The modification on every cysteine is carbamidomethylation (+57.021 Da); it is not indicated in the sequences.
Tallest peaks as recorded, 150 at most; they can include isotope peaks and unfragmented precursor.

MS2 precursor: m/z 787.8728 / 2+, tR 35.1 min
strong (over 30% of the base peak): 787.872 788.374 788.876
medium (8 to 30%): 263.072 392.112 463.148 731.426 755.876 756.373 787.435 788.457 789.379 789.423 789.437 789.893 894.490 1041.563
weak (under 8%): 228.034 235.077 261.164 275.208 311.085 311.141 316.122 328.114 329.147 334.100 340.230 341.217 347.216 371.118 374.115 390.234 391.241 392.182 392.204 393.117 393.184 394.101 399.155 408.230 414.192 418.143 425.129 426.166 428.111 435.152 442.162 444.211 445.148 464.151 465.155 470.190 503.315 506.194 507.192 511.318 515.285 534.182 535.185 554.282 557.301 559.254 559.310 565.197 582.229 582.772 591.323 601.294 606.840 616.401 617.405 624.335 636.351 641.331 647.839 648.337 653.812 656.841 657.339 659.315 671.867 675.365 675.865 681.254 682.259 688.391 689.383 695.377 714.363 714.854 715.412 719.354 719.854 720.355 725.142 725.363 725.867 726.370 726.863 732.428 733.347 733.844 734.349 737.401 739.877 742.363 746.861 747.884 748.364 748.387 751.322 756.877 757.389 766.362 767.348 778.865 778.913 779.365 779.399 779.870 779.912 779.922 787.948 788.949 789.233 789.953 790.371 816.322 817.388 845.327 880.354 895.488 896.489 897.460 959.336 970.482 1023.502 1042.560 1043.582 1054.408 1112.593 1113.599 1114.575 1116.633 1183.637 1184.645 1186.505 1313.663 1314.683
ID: M(ox)DEAAFYDLIDKK
Confidence: near certain, 99%
Could also be: nothing close
Modified residues: oxidation on M1; Error: -1.5 ppm; Matched intensity: 68%; Backbone bonds with an ion: 11 of 12; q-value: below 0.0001; Precursor neutral mass: 1573.731 Da; Stretches of unproven order: none
Fragment matches:
* 235.077 = a2
* 263.072 = b2
* 275.208 = y2
* 311.141 = FY internal
* 328.114 = b3-CH4SO
* 390.234 = y3
* 392.112 = b3
* 392.182 = YDL internal
* 393.117 = b3 isotope
* 426.166 = FYD internal
* 435.152 = a4
* 463.148 = b4
* 464.151 = b4 isotope
* 470.190 = b5-CH4SO
* 503.315 = y4
* 506.194 = a5
* 534.182 = b5
* 535.185 = b5 isotope
* 616.401 = y5
* 617.405 = y5 isotope
* 647.839 = y11-H2O^2+
* 648.337 = y11-H2O^2+ isotope
* 656.841 = y11^2+
* 657.339 = y11^2+ isotope
* 681.254 = b6
* 714.363 = y12^2+
* 731.426 = y6
* 732.428 = y6 isotope
* 755.876 = prec-CH4SO^2+
* 756.373 = prec-CH4SO^2+ isotope
* 756.877 = prec-CH4SO^2+ 2nd isotope
* 778.865 = prec-H2O^2+
* 779.365 = prec-H2O^2+ isotope
* 779.870 = prec-H2O^2+ 2nd isotope
* 787.872 = prec^2+
* 788.374 = prec^2+ isotope
* 788.876 = prec^2+ 2nd isotope
* 789.379 = prec^2+ 3rd isotope
* 894.490 = y7
* 895.488 = y7 isotope
* 896.489 = y7 2nd isotope
* 959.336 = b8
* 1041.563 = y8
* 1042.560 = y8 isotope
* 1054.408 = b9-H2O
* 1112.593 = y9
* 1113.599 = y9 isotope
* 1183.637 = y10
* 1184.645 = y10 isotope

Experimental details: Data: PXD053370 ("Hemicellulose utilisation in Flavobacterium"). The sample originates from Flavobacterium sp. F52. Sample conditions: strain: DSM2064 (UW101); material: whole cells; medium: minimal A medium with xyloglucan. Digested with trypsin. Instrument | Orbitrap Fusion.